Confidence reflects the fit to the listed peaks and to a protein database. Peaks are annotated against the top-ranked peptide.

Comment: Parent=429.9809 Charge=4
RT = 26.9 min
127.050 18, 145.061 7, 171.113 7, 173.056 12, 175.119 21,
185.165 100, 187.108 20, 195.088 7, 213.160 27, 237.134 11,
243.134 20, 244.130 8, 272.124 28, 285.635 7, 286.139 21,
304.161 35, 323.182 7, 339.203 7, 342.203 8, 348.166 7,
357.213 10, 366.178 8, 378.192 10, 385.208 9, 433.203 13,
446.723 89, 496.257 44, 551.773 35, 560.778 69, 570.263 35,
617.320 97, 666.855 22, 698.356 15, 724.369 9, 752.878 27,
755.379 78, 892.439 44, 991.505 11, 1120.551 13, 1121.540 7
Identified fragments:
ion	m/z
y1 +R	175.119
y2 +E	304.161
y3 +E	433.203
y4 +H	570.263
y4^2+	285.635
y5 +K	698.356
y6 +G	755.379
y6^2+	378.192
y7 +H	892.439
y7^2+	446.723
y8 +V	991.505
y8^2+	496.257
y9 +E	1120.551
y9^2+	560.778
y10^2+ +I	617.320
y11^2+ +V	666.855
y12^2+ +D	724.369
y13^2+ +G	752.878
b2 +VL	213.160
b4 +GD	385.208
y9-H2O^2+	551.773
a2	185.165
a4	357.213
internal GD-CO	145.061
internal LG	171.113
internal GD	173.056
internal HG	195.088
internal VH	237.134
internal IE	243.134
internal GDV	272.124
internal LGD	286.139
internal HGK	323.182
internal VIE	342.203
internal EVH-H2O	348.166
internal EVH	366.178
Rank 1: VLGDVIEVHGKHEER (99%)
PTMs: none; Chemical formula: C74H121N23O24; Precursor mass error: -0.6 ppm; Intensity explained: 94%; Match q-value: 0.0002; Protein: Alpha-crystallin B chain (CRYAB, P02511); Order not shown by the fragments: V1-L2

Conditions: Species: Homo sapiens. Experimental condition: material: lens fiber cells; extract: urea-insoluble fraction. The proteins were cleaved with trypsin. Instrument: Q Exactive; fragmentation: HCD.